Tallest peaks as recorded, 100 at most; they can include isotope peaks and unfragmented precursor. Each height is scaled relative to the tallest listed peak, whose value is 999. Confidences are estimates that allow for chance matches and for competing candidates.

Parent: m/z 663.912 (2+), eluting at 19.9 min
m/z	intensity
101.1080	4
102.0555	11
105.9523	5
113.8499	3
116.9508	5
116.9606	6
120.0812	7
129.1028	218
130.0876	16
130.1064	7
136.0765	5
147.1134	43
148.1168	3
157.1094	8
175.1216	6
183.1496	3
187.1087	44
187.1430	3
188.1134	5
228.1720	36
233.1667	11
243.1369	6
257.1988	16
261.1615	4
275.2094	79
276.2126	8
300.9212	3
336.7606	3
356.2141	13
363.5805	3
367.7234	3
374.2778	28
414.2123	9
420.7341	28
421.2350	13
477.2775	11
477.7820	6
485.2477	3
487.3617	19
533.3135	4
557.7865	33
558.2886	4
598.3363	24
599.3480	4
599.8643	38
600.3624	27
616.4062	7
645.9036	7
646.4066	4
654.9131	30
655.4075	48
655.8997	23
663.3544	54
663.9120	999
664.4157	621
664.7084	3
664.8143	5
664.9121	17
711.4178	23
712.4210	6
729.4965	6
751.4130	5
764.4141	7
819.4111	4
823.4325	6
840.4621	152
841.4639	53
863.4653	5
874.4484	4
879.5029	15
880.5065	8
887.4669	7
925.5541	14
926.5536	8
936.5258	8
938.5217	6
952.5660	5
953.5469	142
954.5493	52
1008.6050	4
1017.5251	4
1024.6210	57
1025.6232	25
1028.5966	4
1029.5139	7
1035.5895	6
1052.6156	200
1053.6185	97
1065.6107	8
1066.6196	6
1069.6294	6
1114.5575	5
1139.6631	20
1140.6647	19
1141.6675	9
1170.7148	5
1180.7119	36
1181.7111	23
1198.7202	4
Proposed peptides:
- RQEAILEIVKK | 99%
Mods: none
Elemental formula: C59H107N17O17
Share of listed intensity explained: 85%
Residues the ladder does not order: Q2-E3
Peaks accounted for: 147.1134 y(1), 275.2094 y(2), 374.2778 y(3), 487.3617 y(4), 616.4062 y(5), 729.4965 y(6), 1170.7148 y(10), 414.2123 b(3), 485.2477 b(4), 598.3363 b(5), 711.4178 b(6), 356.2141 b(6)++, 840.4621 b(7), 420.7341 b(7)++, 953.5469 b(8), 477.2775 b(8)++, 1052.6156 b(9), 1180.7119 b(10), 129.1028 y(1)-H2O, 130.0876 y(1)-NH3, 257.1988 y(2)-H2O, 823.4325 b(7)-NH3, 936.5258 b(8)-NH3, 1035.5895 b(9)-NH3, 925.5541 a(8), 1024.6210 a(9), 654.9131 prec-H2O++, 663.9120 prec++, 228.1720 VK internal, 243.1369 LE internal, 101.1080 Imm-K, 102.0555 Imm-E, 130.1064 y(1)-H2O M+1, 148.1168 y(1) M+1, 276.2126 y(2) M+1, 421.2350 b(7)++ M+1, 477.7820 b(8)++ M+1, 664.4157 prec++ M+1, 664.9121 prec++ M+2, 712.4210 b(6) M+1, 841.4639 b(7) M+1, 926.5536 a(8) M+1, 954.5493 b(8) M+1, 1025.6232 a(9) M+1, 1053.6185 b(9) M+1, 1181.7111 b(10) M+1

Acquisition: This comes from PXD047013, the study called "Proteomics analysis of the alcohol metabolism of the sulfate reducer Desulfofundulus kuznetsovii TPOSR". The sample derives from Desulfofundulus sp. TPOSR. Proteolytic enzyme: trypsin. Recorded with HCD fragmentation (instrument: Orbitrap Exploris 480).